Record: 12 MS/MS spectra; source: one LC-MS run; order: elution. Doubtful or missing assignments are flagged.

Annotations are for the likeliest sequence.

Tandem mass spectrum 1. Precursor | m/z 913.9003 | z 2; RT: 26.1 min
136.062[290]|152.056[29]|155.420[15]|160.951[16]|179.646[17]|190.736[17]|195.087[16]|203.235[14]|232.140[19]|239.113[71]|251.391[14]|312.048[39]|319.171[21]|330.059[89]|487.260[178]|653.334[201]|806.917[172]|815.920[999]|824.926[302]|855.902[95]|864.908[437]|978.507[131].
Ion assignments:
y2 +GR 232.140
y3 +S 319.171
y5 +PA 487.260
b2 +TH 239.113
y7-H3PO4 653.334
b10-H3PO4 978.507
prec-H3PO4++ 864.908
Proposed peptide: THTTALAGRS(ph)PS(ph)PASGR, 0.75; or THT(ph)TALAGRSPS(ph)PASGR, 0.05
These differ only in where the modification sits.

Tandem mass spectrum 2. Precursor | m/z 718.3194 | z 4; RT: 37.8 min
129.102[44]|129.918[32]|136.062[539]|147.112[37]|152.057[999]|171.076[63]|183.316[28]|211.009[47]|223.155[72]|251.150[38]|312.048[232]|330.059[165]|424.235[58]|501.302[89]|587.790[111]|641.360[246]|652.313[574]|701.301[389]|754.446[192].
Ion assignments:
y1 +K 147.112
y4 +PEK 501.302
b2 +HI 251.150
b7++ 424.235
b11++ 701.301
y1-H2O 129.102
y6-H3PO4 641.360
y7-H3PO4 754.446
b10-H3PO4++ 587.790
b11-H3PO4++ 652.313
a2 223.155
Proposed peptide: HIKEEPLS(ph)EEEPC(cam)TSTAIAS(ph)PEKK, 0.90
Matched intensity: 47%

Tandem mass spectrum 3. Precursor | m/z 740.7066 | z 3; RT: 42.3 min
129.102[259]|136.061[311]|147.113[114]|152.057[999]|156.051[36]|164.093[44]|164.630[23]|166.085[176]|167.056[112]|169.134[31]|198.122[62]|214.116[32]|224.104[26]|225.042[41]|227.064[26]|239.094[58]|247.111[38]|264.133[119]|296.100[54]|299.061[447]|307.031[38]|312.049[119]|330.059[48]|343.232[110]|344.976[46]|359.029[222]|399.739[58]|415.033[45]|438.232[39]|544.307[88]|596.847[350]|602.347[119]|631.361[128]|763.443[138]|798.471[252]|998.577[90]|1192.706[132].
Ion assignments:
y1 +K 147.113
y3 +PV 343.232
y6 +GTT 602.347
y8 +PV 798.471
y8++ 399.739
y10 +LS 998.577
y12 +PP 1192.706
y12++ 596.847
b2 +KS(ph) 296.100
y1-H2O 129.102
y13-H3PO4++ 631.361
b2-H3PO4 198.122
b8-H3PO4 763.443
PSGPV internal 438.232
Proposed peptide: KS(ph)PSGPVKS(ph)PPLSPVGTTPVK, 0.85
Matched intensity: 38%

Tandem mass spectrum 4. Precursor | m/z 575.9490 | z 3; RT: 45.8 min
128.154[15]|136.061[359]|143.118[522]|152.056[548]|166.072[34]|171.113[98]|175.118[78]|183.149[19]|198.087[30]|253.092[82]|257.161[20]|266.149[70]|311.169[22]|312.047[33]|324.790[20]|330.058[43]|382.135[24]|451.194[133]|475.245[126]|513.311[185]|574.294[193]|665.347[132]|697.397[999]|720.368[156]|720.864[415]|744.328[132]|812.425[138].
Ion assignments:
y1 +R 175.118
y4 +PLQ 513.311
y4++ 257.161
y6 +PS 697.397
y7 +D 812.425
y8++ +H 475.245
y10++ +PT 574.294
b2 +GL 171.113
y12-H3PO4++ 665.347
a2 143.118
HD internal 253.092
PTHD internal 451.194
Proposed peptide: GLQS(ph)LPTHDPSPLQR, 0.99
Matched intensity: 59%

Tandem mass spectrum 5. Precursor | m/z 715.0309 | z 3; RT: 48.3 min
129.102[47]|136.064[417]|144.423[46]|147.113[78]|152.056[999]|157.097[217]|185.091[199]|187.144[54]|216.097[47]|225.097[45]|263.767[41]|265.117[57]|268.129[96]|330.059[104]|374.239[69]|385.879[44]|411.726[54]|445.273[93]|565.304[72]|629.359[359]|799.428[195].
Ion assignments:
y1 +K 147.113
y3 +NL 374.239
y4 +A 445.273
y6 +PS 629.359
b2 +SP 185.091
y1-H2O 129.102
y8-H3PO4 799.428
b3-H2O 268.129
b11-H2O++ 565.304
a2 157.097
SQ internal 216.097
HS internal 225.097
Proposed peptide: SPTLSQVHSPLVTS(ph)PSANLK, 0.65; or SPTLSQVHSPLVT(ph)SPSANLK, 0.15; or SPTLSQVHS(ph)PLVTSPSANLK, 0.05
These differ only in where the modification sits.

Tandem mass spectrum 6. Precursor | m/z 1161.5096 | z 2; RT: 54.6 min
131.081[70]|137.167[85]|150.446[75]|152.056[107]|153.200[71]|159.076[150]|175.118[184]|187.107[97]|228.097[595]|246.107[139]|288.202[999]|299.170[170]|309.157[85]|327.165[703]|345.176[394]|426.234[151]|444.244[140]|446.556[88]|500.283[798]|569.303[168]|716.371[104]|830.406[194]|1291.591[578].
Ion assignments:
y1 +R 175.118
y2 +L 288.202
y4 +PD 500.283
b2 +SA 159.076
b3 +S 246.107
b4 +V 345.176
b5 +V 444.244
y5-H3PO4 569.303
y6-H3PO4 716.371
y7-H3PO4 830.406
y12-H3PO4 1291.591
b3-H2O 228.097
b4-H2O 327.165
b5-H2O 426.234
a2 131.081
SV internal 187.107
Proposed peptide: SASVVSSDSISTSADNFS(ph)PDLR, 0.99
Matched intensity: 89%

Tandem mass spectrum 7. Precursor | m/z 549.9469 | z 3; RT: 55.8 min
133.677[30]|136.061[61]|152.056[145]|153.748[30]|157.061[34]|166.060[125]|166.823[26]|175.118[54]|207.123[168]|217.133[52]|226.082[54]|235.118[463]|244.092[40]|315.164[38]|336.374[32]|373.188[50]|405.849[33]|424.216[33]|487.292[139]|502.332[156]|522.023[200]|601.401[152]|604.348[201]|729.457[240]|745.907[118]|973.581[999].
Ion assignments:
y1 +R 175.118
y4 +TLL 502.332
y5 +V 601.401
y6 +Q 729.457
y8 +PF 973.581
y8++ 487.292
y10++ +PH 604.348
b2-H3PO4 157.061
b3-H3PO4 244.092
PH-CO internal 207.123
PH internal 235.118
PFQ internal 373.188
Proposed peptide: SS(ph)SVPHPFQVTLLR, 0.45; or S(ph)SSVPHPFQVTLLR, 0.30; or SSS(ph)VPHPFQVTLLR, 0.20
These differ only in where the modification sits.

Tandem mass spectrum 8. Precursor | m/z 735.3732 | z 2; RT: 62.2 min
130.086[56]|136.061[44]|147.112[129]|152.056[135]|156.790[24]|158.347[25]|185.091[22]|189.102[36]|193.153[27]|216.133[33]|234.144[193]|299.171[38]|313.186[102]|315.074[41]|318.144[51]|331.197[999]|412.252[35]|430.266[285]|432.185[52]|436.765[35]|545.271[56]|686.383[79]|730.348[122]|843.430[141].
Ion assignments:
y1 +K 147.112
y2 +S 234.144
y3 +P 331.197
y4 +V 430.266
b2 +S(ph)F 315.074
y1-NH3 130.086
y2-H2O 216.133
y3-H2O 313.186
y4-H2O 412.252
b3-H3PO4 318.144
b5-H3PO4 432.185
b6-H3PO4 545.271
b8-H3PO4 730.348
b9-H3PO4 843.430
prec-H3PO4++ 686.383
PS internal 185.091
LGQ internal 299.171
Proposed peptide: S(ph)FTGGLGQLVVPSK, 0.80; or SFT(ph)GGLGQLVVPSK, 0.15
These differ only in where the modification sits.

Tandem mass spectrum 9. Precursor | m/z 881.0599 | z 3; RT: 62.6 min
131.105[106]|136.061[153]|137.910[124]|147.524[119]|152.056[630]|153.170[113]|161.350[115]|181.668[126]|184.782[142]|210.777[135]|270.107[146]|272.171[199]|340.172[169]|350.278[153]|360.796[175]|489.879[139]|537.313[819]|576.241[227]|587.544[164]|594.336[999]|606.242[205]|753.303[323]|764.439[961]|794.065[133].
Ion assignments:
y2 +PR 272.171
y5 +PPA 537.313
y6 +G 594.336
y8 +GL 764.439
b5 606.242
b6 +F 753.303
b3-H3PO4 340.172
b10-H3PO4++ 576.241
Proposed peptide: RNS(ph)PAFLS(ph)TDLGDEDVGLGPPAPR, 0.50; or RNS(ph)PAFLST(ph)DLGDEDVGLGPPAPR, 0.40
These differ only in where the modification sits.

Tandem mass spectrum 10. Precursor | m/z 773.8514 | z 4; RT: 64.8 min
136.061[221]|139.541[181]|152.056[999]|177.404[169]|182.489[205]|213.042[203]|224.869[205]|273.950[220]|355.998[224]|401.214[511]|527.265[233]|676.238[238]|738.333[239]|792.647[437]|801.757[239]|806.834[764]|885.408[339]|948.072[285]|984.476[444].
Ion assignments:
y3 +PER 401.214
b7 738.333
b8 +F 885.408
b9 +V 984.476
y5-H3PO4 527.265
y15-H3PO4++ 806.834
Proposed peptide: DSLLDGHFVLATLSDTDSHSQDLGS(ph)PER, 0.55

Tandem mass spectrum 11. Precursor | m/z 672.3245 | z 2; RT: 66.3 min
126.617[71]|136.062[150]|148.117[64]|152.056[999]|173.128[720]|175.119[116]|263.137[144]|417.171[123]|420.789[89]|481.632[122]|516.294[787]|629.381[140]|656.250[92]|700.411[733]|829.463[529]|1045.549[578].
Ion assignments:
y1 +R 175.119
y4 +PIM 516.294
y5 +L 629.381
y6 +A 700.411
y7 +E 829.463
y9-H3PO4 1045.549
a2 173.128
Proposed peptide: TVS(ph)FEALPIMR, 0.95
Matched intensity: 66%

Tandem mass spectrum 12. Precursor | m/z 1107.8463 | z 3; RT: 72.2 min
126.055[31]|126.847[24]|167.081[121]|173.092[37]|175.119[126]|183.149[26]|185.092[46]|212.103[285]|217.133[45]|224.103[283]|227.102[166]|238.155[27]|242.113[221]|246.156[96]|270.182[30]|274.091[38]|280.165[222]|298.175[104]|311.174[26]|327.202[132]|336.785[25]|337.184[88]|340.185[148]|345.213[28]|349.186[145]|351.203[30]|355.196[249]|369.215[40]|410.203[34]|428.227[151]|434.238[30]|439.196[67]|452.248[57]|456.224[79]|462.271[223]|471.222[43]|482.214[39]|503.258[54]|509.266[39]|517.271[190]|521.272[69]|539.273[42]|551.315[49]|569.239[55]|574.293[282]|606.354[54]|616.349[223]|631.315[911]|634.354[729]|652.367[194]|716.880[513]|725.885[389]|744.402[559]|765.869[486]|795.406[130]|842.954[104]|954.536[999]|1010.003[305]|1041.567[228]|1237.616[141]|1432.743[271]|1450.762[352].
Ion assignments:
y1 +R 175.119
y2 +A 246.156
y5 +PSS 517.271
y6 +G 574.293
y7 +G 631.315
y8 +L 744.402
y10 +PI 954.536
y11 +S 1041.567
y15 1450.762
y15++ 725.885
b2 +AT 173.092
y15-H2O 1432.743
y15-H2O++ 716.880
y20-H3PO4++ 1010.003
y24-H3PO4++ 1237.616
b3-H3PO4 242.113
b4-H3PO4 355.196
b5-H3PO4 452.248
b7-H3PO4 652.367
PS-H2O internal 167.081
PS internal 185.092
PN internal 212.103
PE internal 227.102
LPS-H2O internal 280.165
LPS internal 298.175
PEL internal 340.185
PPSQ internal 410.203
PNPF internal 456.224
PFPE internal 471.222
Proposed peptide: ATS(ph)LPSIPNPFPELC(cam)S(ph)PPSQSPILGGPSSAR, 0.40; or ATS(ph)LPSIPNPFPELC(cam)SPPS(ph)QSPILGGPSSAR, 0.30; or ATSLPS(ph)IPNPFPELC(cam)S(ph)PPSQSPILGGPSSAR, 0.10; or ATSLPS(ph)IPNPFPELC(cam)SPPS(ph)QSPILGGPSSAR, 0.10
These differ only in where the modification sits.

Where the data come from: The analysed material came from Homo sapiens. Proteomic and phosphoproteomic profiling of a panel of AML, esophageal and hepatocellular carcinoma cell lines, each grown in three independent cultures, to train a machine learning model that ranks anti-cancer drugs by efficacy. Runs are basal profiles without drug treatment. Conditions of this sample: material: cancer cell line. The protein sample was treated with trypsin for digestion. Analysis was carried out on Q Exactive Plus.